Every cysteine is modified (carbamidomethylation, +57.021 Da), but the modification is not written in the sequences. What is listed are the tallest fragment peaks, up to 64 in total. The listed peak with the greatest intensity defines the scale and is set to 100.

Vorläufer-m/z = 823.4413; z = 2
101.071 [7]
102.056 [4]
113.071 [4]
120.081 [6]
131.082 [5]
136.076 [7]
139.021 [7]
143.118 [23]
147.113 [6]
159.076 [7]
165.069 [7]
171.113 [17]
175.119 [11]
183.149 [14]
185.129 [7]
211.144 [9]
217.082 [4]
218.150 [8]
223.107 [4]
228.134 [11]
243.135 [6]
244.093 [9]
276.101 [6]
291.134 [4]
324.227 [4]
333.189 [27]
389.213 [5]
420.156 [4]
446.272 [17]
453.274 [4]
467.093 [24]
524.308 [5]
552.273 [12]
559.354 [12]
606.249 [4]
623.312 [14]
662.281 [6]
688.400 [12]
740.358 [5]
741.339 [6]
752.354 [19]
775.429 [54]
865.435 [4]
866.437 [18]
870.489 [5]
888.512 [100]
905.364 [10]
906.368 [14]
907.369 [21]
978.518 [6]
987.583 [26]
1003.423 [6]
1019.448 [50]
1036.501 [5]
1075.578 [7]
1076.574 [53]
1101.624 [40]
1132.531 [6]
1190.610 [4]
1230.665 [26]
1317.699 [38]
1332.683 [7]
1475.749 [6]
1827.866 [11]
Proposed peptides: {"GLGTSENVLSEILGTR": "high, 99%"}
Chemical formula: C69H120N20O26; Calculated monoisotopic mass: 1644.8683 Da; Backbone bonds with an ion: 13 of 15; Protein match: Annexin (anxa1c, Q804H0); Position in protein: 124-139
Marked peaks:
  888.512 y8
  775.429 y7
  1101.624 y10
  1317.699 y12
  333.189 y3
  987.583 y9
  1230.665 y11
  143.118 a2
  446.272 y4
  171.113 b2
  559.354 y5
  688.400 y6
  175.119 y1
  228.134 b3
  244.093 int EN
  159.076 int GT
  741.339 b8-NH3
  243.135 int EI
  740.358 b8-H2O
  131.082 int GT-CO
  217.082 int SE
  102.056 immonium E

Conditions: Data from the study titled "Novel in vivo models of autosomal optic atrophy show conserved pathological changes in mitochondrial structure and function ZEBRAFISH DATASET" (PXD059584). Material from Danio rerio was analysed. The study tests how loss of Opa1, the gene behind autosomal optic atrophy, affects mitochondrial proteins in vivo, using zebrafish opa1 crispant larvae. Heads of opa1 crispant and buffer-injected control larvae at about 123 hours post fertilisation were compared by label-free proteomics. Recorded for this sample: material: larval heads. Proteins were digested with trypsin. For these measurements the instrument was Q Exactive. Multiply charged fragments may be listed at their singly charged m/z, since the data were charge-deconvoluted.